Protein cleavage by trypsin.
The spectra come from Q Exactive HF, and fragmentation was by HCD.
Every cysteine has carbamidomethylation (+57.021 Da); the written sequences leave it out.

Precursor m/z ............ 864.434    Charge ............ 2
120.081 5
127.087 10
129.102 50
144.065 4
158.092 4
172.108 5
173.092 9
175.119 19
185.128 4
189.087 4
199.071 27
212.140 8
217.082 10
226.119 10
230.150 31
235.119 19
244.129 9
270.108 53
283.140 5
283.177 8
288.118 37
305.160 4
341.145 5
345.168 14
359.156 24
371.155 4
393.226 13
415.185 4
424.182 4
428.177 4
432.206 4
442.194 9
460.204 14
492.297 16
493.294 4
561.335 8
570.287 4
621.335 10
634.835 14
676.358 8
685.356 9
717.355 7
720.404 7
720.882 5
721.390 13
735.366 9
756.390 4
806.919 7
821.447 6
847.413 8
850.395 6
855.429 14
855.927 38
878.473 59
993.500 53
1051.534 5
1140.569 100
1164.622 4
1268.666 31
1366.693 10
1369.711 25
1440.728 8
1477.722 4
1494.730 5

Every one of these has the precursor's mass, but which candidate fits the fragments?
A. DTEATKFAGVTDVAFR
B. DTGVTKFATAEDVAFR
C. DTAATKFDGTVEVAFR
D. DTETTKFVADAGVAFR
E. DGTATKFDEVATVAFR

C fits best.

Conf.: firm, 99%
What each peak is: 175.119 (y1), 393.226 (y3), 492.297 (y4), 621.335 (y5), 720.404 (y6), 821.447 (y7), 878.473 (y8), 993.500 (y9), 1140.569 (y10), 1268.666 (y11), 634.835 (y11^2), 1369.711 (y12), 685.356 (y12^2), 720.882 (y13^2), 756.390 (y14^2), 806.919 (y15^2), 217.082 (b2), 288.118 (b3), 359.156 (b4), 460.204 (b5), 735.366 (b7), 850.395 (b8), 158.092 (y1-NH3), 305.160 (y2-NH3), 676.358 (y12-H2O^2), 199.071 (b2-H2O), 270.108 (b3-H2O), 341.145 (b4-H2O), 442.194 (b5-H2O), 570.287 (b6-H2O), 717.355 (b7-H2O), 189.087 (a2), 432.206 (a5), 855.429 (prec-H2O^2), 855.927 (prec-NH3^2), 173.092 (TA internal), 212.140 (TK-H2O internal), 226.119 (TAA-H2O internal), 230.150 (TK internal), 244.129 (TAA internal), 120.081 (imm F)